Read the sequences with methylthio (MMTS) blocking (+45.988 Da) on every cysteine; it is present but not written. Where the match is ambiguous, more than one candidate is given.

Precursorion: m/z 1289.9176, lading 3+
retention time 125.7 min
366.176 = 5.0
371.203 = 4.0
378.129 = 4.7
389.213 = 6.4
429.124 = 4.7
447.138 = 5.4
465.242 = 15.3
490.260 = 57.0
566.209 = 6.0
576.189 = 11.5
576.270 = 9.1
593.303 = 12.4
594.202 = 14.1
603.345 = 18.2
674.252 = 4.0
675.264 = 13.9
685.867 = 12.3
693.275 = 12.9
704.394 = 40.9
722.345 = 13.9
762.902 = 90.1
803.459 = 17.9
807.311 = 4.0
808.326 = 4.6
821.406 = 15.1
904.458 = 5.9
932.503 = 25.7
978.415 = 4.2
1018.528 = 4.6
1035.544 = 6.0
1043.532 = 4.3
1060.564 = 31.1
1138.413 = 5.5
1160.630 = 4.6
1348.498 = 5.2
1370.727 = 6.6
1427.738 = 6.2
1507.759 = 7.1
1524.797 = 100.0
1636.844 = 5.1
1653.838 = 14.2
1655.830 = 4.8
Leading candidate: SEDDFVGGSDEDIGNYESQGLEPGPNVQEVTITQNK [good]
Modifications: none
Chemical formula: C162H247N43O67
Precursor mass error: +1.7 ppm
Explained intensity: 87%
Bond coverage: 16 of 35
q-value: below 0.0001
Protein match: Protein LDB19 (LDB19, Q12502)
Protein's organism: Saccharomyces cerevisiae
Residues the ladder does not order: S1-D4, S9-E11, D12-L21, P25-V27, Q34-K36
Fragment assignments:
PGPN internal 366.176
y(3)-H2O+ 371.203
DDF internal 378.129
y(3)+ 389.213
b(4)-H2O+ 429.124
b(4)+ 447.138
PGPNV internal 465.242
y(4)+ 490.260
a(5)+ 566.209
b(5)-H2O+ 576.189
PGPNVQ internal 593.303
b(5)+ 594.202
y(5)+ 603.345
b(6)-H2O+ 675.264
y(12)++ 685.867
b(6)+ 693.275
y(6)+ 704.394
y(14)++ 762.902
y(7)+ 803.459
b(8)+ 807.311
y(8)+ 932.503
y(9)-NH3+ 1043.532
y(9)+ 1060.564
b(11)+ 1138.413
b(13)-H2O+ 1348.498
y(12)+ 1370.727
y(13)+ 1427.738
y(14)-NH3+ 1507.759
y(14)+ 1524.797
y(15)+ 1653.838

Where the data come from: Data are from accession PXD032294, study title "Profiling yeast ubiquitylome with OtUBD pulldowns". organism=Saccharomyces cerevisiae. Recorded for this sample: material: whole cell lysate, affinity pulldown eluate; medium: YPD; time: mid-exponential phase. Cleavage enzyme: trypsin. Instrument | Q Exactive.